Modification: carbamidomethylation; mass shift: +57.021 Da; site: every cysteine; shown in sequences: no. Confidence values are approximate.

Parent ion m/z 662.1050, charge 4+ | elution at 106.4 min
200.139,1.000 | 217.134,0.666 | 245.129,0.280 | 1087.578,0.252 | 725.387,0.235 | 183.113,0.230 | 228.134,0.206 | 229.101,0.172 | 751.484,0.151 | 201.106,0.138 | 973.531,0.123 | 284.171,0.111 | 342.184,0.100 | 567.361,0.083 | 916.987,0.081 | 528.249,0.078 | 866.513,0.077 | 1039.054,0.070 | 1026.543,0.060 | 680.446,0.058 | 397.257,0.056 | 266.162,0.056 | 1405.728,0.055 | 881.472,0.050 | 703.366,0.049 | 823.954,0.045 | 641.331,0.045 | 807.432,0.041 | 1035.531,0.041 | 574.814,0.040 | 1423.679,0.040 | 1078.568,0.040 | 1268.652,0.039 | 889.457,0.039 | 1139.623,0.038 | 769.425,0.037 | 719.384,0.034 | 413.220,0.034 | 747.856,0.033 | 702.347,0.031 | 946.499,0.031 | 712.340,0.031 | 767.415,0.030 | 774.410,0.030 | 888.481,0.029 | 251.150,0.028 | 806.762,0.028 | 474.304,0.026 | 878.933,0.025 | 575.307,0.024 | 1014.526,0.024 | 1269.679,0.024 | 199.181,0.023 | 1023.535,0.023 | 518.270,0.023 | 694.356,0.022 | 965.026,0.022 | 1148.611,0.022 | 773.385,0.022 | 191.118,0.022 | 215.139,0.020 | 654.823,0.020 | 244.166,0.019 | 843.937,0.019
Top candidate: NLPFPMLADIKHELCN(deam)ALGILHK
ID confidence: 65%
Alternatives: NLPFPMLADLKHELCN(deam)ALGILHK [35%]
Neutral mass: 2644.391 Da
Identified fragments, taking the likeliest candidate: a2 at 200.139; PM-CO internal at 201.106; PF-CO internal at 217.134; b2 at 228.134; PM internal at 229.101; PF internal at 245.129; LH internal at 251.150; y2-H2O at 266.162; y2 at 284.171; PFP internal at 342.184; y3 at 397.257; PMLA internal at 413.220; PMLAD internal at 528.249; y5 at 567.361; PMLADI internal at 641.331; y6 at 680.446; y12-H2O++ at 694.356; y12++ at 703.366; y19+++ at 725.387; y7 at 751.484; y13++ at 767.415; y20+++ at 774.410; y21+++ at 806.762; y14++ at 823.954; y8 at 866.513; y15++ at 881.472; y16++ at 916.987; y17-NH3++ at 965.026; y17++ at 973.531; y9 at 1026.543; y18++ at 1039.054; y19-H2O++ at 1078.568; y19++ at 1087.578; y10 at 1139.623; y12 at 1405.728

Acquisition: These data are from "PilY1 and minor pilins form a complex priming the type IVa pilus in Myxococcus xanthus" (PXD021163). The sample was sourced from Myxococcus xanthus DK 1622. Cells lysed in 2% SLS at 95 °C, reduced (TCEP), alkylated (iodoacetamide), acetone precipitated, trypsin digested, C18 desalted; nanoLC C18 120 min gradient on Q Exactive Plus, data-dependent MS/MS, label-free quantification (iBAQ). Cleavage enzyme: trypsin.